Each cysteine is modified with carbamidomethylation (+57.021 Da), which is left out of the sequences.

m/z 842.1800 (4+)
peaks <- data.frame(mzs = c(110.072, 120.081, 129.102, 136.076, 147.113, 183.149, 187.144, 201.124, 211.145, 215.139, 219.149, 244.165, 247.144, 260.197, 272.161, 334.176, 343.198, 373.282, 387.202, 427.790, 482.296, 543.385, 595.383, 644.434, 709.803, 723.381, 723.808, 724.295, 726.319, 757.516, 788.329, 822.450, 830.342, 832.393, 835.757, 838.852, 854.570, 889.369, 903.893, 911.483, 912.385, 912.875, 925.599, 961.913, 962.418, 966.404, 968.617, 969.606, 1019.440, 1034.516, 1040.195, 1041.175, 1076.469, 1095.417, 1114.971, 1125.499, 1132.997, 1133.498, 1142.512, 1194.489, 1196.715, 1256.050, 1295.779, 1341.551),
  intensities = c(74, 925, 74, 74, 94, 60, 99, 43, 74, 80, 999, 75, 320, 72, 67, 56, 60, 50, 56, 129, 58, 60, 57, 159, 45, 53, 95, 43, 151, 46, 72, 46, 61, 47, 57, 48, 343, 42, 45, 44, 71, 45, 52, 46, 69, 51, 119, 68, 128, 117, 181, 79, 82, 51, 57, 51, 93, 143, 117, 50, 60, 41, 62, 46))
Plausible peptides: {"FVSAIEGMHPNQEDHETFVDINPLTGIILK selected as M+1": "highly likely, 90%"}
Elemental formula: C151H234N38O47S; Backbone bonds with an ion: 14 of 29; Protein's organism: Homo sapiens; Neutral mass: 3364.691 Da (M+1 peak); Residues whose order the peaks leave open: F1-V2, A4-T17, G26-I27
Assigned peaks: 219.149 = a2+, 120.081 = imm(F), 854.570 = y8+, 247.144 = b2+, 1040.195 = y28+++, 644.434 = y6+, 1133.498 = b20-H2O++, 427.790 = y8++, 968.617 = y9+, 1142.512 = b20++, 187.144 = y3++, 147.113 = y1+, 1076.469 = b19-NH3++, 215.139 = internal-LT, 110.072 = imm(H), 129.102 = y1-H2O+, 211.145 = internal-PL, 260.197 = y2+, 962.418 = b17++ M+1, 272.161 = internal-SAI, 1295.779 = y12+, 183.149 = internal-PL-CO, 1196.715 = y11+, 543.385 = y5+, 482.296 = internal-PLTGI, 595.383 = internal-PLTGII, 387.202 = b4-H2O+, 334.176 = b3+, 373.282 = y3+, 961.913 = b17++, 757.516 = y7+, 1256.050 = b22++

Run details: Sample from Homo sapiens. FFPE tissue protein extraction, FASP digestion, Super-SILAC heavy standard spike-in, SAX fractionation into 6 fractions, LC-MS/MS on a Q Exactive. Recorded for this sample: material: prostate tissue, FFPE radical prostatectomy; method: Super-SILAC spike-in standard, Q Exactive; extract: whole cell protein extract, FASP digest, SAX fractionation. Enzymatic digestion was performed using trypsin. Fragmented using HCD.